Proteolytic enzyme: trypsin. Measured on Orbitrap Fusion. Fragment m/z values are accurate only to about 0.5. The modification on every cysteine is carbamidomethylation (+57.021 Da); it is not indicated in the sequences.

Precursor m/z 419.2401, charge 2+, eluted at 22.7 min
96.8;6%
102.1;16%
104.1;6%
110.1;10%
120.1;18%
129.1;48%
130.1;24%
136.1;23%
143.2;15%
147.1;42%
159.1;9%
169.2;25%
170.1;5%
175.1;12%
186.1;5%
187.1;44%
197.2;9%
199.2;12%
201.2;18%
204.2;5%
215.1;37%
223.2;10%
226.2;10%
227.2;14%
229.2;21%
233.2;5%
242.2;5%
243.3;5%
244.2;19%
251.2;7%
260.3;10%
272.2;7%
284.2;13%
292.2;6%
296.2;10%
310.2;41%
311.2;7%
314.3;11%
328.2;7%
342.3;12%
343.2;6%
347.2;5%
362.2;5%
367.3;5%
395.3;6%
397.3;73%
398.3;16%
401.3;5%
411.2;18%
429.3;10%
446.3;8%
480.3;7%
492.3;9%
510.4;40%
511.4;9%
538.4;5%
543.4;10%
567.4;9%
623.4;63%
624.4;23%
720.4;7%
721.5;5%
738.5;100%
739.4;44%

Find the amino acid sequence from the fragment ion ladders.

Given a precursor m/z of 419.2401 and a charge of 2+, the neutral mass equals 836.466 Da.

y series, reading in from the C-terminus, initial value water plus a proton (19.018):
y1 147.1: +128.1 = K/Q
y2 310.2: +163.1 = Y
y3 397.3: +87.1 = S
y4 510.4: +113.1 = L/I
y5 623.4: +113.0 = L/I
y6 738.5: +115.1 = D
MH+ exceeds the last y ion by 99.0, corresponding to V

Reading from the N-terminal end, the b series starts at a proton (1.007):
b2 215.1: +214.1 = a gap that fits D + V, or L/I + T (order open)
b3 328.2: +113.1 = L/I

Peptide: VDLLSYK | calculated mass: 836.464 Da. The masses do not tell L from I or K from Q, so that choice is not read from the ladders.

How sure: 99%
Labelled peaks: y1 = 147.1, y2 = 310.2, y3 = 397.3, y4 = 510.4, y5 = 623.4, y6 = 738.5, b2 = 215.1, b3 = 328.2, y1-H2O = 129.1, y2-H2O = 292.2, y4-H2O = 492.3, y6-H2O = 720.4, b2-H2O = 197.2, a2 = 187.1, imm(Y) = 136.1, y3 isotope = 398.3, y4 isotope = 511.4, y5 isotope = 624.4, y6 isotope = 739.4